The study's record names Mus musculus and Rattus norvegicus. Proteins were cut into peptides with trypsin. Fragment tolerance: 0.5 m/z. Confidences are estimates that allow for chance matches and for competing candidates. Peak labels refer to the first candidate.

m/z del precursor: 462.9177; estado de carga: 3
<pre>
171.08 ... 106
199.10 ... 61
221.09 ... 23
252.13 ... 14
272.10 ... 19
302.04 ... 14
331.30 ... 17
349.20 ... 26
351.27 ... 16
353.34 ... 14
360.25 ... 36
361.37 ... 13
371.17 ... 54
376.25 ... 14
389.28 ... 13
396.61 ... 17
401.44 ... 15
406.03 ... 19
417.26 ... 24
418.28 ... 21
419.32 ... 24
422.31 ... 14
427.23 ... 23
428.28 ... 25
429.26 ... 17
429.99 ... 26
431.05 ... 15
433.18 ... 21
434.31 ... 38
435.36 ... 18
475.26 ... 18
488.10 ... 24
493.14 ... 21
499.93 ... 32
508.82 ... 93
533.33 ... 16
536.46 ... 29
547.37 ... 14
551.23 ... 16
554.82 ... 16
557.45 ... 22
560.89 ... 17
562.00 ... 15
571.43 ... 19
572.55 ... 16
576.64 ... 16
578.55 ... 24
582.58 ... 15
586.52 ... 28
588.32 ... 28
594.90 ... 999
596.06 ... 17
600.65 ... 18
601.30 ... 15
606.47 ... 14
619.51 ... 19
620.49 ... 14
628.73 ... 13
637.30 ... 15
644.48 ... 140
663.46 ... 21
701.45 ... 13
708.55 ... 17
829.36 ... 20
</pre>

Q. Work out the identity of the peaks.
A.
y3 +KGR	360.25
y5 +LD	588.32
y8^2 +EWL	508.82
y9^2 +D(+57.02)	594.90
y10^2 +V	644.48
b2 +VV	199.10
b3 +D(+57.02)	371.17
a2	171.08

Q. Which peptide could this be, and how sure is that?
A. VVD(+57.02)EWLLDKGR, very likely, 90%